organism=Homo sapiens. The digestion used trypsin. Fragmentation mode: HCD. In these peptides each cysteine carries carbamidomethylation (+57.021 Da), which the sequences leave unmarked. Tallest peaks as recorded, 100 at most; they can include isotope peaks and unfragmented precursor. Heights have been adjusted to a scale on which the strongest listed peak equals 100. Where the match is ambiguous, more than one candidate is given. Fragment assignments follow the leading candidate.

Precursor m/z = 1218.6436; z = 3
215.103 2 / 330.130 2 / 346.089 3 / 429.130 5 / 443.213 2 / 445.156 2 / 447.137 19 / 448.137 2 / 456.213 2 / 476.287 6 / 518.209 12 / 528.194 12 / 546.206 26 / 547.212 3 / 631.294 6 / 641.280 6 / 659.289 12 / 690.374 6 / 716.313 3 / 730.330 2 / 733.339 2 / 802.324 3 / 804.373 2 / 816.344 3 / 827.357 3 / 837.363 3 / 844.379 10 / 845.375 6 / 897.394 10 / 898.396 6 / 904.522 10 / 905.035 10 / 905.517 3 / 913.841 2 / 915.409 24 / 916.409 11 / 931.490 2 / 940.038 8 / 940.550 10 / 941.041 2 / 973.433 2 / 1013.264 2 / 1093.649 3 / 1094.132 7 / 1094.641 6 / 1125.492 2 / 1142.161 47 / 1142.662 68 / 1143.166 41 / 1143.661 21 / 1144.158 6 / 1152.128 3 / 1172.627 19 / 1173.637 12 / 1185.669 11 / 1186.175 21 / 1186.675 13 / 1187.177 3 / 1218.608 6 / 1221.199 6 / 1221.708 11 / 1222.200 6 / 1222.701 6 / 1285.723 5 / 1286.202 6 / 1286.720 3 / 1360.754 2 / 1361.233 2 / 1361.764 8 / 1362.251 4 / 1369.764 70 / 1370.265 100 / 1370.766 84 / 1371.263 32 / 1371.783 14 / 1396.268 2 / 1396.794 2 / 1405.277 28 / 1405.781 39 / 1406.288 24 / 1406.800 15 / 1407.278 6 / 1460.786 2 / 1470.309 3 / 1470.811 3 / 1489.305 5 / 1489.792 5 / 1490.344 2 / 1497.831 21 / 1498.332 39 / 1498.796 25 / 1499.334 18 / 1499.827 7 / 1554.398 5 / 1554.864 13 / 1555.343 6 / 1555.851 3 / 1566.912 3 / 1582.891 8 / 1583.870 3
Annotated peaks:
y6 690.374
y11 1172.627
y12 1285.723
y15 1582.891
y17^2 904.522
y18^2 940.038
y21^2 1093.649
y22^2 1142.161
y23^2 1185.669
y24^2 1221.199
y27^2 1369.764
y28^2 1405.277
y30^2 1497.831
b4 447.137
b5 546.206
b6 659.289
b7 716.313
b8 844.379
b9 915.409
y27-H2O^2 1360.754
y27-NH3^2 1361.233
y28-H2O^2 1396.268
y28-NH3^2 1396.794
y29-NH3^2 1460.786
y30-NH3^2 1489.305
b4-H2O 429.130
b5-H2O 528.194
b6-H2O 641.280
b8-NH3 827.357
b9-H2O 897.394
a5 518.209
a6 631.294
DV internal 215.103
DDV internal 330.130
DDD internal 346.089
DDVI internal 443.213
DDDV internal 445.156
PAEAS internal 456.213
PPPIA internal 476.287
b4 iso1 448.137
b5 iso1 547.212
b8 iso1 845.375
b9-H2O iso1 898.396
b9 iso1 916.409
y22^2 iso1 1142.662
y22^2 iso2 1143.166
y22^2 iso3 1143.661
y11 iso1 1173.637
y23^2 iso1 1186.175
y23^2 iso2 1186.675
y23^2 iso3 1187.177
y24^2 iso1 1221.708
y24^2 iso2 1222.200
y24^2 iso3 1222.701
y12 iso1 1286.720
y27^2 iso1 1370.265
y27^2 iso2 1370.766
y27^2 iso3 1371.263
y28^2 iso1 1405.781
y28^2 iso2 1406.288
y28^2 iso3 1406.800
y30^2 iso1 1498.332
Assignment: TDDDVIGQAPAEASPPPIAPKPVTIPASQVSTQNLK picked at isotope +1
ID confidence: fairly confident, 90%
Alternative assignments: none
Modified residues: none | Molecular formula: C160H262N42O55 | Theoretical neutral mass: 3651.8996 Da | Intensity explained: 82% | Cleavages seen: 16 of 35 | Source protein: Cordon-bleu protein-like 1 (COBLL1, Q53SF7) | Order not shown by the fragments: T1-D4, P10-E12, P16-I18, P20-K21, P22-T24, P26-V30, S31-K36